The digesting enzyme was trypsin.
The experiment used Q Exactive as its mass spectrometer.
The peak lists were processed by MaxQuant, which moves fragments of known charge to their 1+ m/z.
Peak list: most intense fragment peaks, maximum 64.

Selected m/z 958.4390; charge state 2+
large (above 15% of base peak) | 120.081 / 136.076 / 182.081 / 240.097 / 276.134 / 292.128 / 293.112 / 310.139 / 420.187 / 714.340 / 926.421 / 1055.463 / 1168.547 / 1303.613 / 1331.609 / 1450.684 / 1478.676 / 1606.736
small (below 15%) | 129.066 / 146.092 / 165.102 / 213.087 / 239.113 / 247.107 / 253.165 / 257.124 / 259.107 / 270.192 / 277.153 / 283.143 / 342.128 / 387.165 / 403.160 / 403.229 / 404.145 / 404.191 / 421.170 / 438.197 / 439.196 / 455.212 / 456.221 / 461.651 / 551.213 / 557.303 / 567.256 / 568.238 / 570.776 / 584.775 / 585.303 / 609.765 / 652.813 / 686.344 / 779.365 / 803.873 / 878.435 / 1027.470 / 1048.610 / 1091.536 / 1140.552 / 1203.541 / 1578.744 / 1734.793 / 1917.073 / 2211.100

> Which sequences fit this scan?
LREGEEPDELYFQQY (confident)

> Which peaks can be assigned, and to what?
120.081 → F immonium
136.076 → Y immonium
182.081 → y1
213.087 → int PD
253.165 → b2-NH3
257.124 → int QQ
270.192 → b2
276.134 → int FQ
277.153 → int LY
292.128 → y2-H2O
293.112 → y2-NH3
310.139 → y2
342.128 → int EPD
404.191 → int FQQ
420.187 → y3-H2O
421.170 → y3-NH3
438.197 → y3
439.196 → int YFQ
455.212 → int PDEL
557.303 → a5
567.256 → y4-H2O
568.238 → y4-NH3
584.775 → b10++
585.303 → b5
686.344 → a6
714.340 → b6
803.873 → b13++
926.421 → b8
1027.470 → a9
1055.463 → b9
1140.552 → a10
1168.547 → b10
1303.613 → a11
1331.609 → b11
1450.684 → a12
1478.676 → b12
1578.744 → a13
1606.736 → b13
1734.793 → b14

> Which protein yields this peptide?
1,4-alpha-glucan-branching enzyme 3, chloroplastic/amyloplastic (SBE3, D2WL32), residues 179 to 193 (shared; other genes: 3).

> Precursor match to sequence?
We calculate m/z 958.4391, so the error is -0.1 ppm.